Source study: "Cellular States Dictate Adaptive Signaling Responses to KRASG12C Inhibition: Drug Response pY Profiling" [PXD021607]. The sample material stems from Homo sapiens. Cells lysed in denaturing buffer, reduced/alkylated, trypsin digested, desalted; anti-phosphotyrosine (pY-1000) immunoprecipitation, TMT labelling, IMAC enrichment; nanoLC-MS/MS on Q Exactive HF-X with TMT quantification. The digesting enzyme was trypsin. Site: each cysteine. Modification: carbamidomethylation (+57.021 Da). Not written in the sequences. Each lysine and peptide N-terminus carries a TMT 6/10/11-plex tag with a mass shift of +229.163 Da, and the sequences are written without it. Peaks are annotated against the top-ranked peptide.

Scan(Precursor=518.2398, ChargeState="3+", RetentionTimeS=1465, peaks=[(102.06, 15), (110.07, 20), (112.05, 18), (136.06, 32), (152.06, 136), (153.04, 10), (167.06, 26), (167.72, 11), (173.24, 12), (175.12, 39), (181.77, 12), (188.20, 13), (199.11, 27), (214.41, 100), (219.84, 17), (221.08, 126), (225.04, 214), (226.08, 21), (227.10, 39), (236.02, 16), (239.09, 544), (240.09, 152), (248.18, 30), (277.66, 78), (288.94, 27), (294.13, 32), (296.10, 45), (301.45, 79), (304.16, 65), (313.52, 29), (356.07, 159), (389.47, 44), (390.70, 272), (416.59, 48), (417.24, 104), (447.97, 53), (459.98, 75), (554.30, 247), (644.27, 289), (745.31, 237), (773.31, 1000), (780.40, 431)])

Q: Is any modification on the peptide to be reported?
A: Yes, the peptide has phosphorylation on Y1.

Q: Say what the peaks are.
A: 175.12 = y1 +R; 304.16 = y2 +E; 417.24 = y3 +I; 554.30 = y4 +H; 277.66 = y4++; 780.40 = y6 +PE; 390.70 = y6++; 644.27 = b3 +Y(+79.97)NG; 773.31 = b4 +E; 745.31 = a4; 199.11 = EP-CO internal; 227.10 = EP internal; 102.06 = immonium E; 110.07 = immonium H

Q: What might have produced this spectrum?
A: Y(+79.97)NGEPEHIER 99%

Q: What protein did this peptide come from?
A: Delta(14)-sterol reductase LBR (LBR, Q14739), residues 132 to 141.